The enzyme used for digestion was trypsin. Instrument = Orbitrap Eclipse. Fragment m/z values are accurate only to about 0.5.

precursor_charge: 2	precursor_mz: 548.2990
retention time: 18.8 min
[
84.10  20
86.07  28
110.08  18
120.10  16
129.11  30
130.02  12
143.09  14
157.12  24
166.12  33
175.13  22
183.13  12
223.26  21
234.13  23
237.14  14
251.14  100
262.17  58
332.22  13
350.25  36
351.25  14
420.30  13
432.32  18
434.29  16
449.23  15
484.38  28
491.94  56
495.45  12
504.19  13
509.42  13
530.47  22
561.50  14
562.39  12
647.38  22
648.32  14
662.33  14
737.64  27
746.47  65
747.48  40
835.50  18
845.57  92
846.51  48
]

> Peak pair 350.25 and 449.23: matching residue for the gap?
The observed gap, 98.98, agrees with the residue mass of valine (V), 99.07.

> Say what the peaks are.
{"251.14": "b2+", "845.57": "y8+", "746.47": "y7+", "262.17": "y2+", "491.94": "y9++", "846.51": "y8+ iso1", "747.48": "y7+ iso1", "350.25": "b3+", "157.12": "y1-H2O+", "647.38": "y6+", "175.13": "y1+", "223.26": "a2+", "110.08": "H immonium", "434.29": "y4+", "449.23": "b4+", "662.33": "b6+", "332.22": "b3-H2O+"}

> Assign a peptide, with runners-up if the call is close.
LHVVNVGDSR
Posterior probability: 99%

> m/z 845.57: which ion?
At m/z 845.57: y8+, corresponding to the last 8 residues (VVNVGDSR), charge 1+.

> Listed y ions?
y1, y2, y4, y6, y7, y8 and y9.

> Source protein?
Protein phosphatase 2C domain-containing protein (TGME49_201520, S8GES5), residues 176 to 185; the same sequence is also encoded elsewhere (other genes: 1).